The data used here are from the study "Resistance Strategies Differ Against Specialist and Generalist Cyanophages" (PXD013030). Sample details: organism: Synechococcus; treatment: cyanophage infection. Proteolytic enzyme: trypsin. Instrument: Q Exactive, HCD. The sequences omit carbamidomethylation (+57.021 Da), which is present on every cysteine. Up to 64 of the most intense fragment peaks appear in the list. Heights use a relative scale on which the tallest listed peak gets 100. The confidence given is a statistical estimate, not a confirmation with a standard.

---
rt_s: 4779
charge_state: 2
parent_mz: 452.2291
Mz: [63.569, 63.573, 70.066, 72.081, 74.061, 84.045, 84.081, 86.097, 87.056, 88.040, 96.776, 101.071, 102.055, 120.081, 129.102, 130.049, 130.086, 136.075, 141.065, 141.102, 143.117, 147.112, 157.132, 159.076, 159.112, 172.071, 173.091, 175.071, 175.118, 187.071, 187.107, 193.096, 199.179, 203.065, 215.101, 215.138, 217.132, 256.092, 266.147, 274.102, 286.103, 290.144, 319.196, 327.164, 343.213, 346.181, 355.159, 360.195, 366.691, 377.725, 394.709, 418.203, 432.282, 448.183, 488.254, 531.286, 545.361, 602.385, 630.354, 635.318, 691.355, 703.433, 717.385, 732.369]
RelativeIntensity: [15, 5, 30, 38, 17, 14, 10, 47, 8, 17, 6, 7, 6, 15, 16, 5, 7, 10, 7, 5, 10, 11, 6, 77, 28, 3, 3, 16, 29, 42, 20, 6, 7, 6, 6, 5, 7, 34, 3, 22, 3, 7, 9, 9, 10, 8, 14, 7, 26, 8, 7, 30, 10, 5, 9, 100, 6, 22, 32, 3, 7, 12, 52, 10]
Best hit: DASVLQDR (0.99)
Modifications: none
Formula: C36H62N12O15
Bond coverage: 6 of 7
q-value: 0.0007
Peptide ends: one end was not made by the enzyme
Stretches of unproven order: D1-A2
Peaks accounted for:
m/z 72.081: immonium V
m/z 84.045: immonium Q-NH3
m/z 86.097: immonium L/I
m/z 88.040: a1
m/z 101.071: immonium Q
m/z 159.076: a2
m/z 159.112: SV-CO internal
m/z 175.118: y1
m/z 187.071: b2
m/z 187.107: SV internal
m/z 256.092: b3-H2O
m/z 266.147: y4++
m/z 274.102: b3
m/z 290.144: y2
m/z 355.159: b4-H2O
m/z 418.203: y3
m/z 531.286: y4
m/z 630.354: y5
m/z 717.385: y6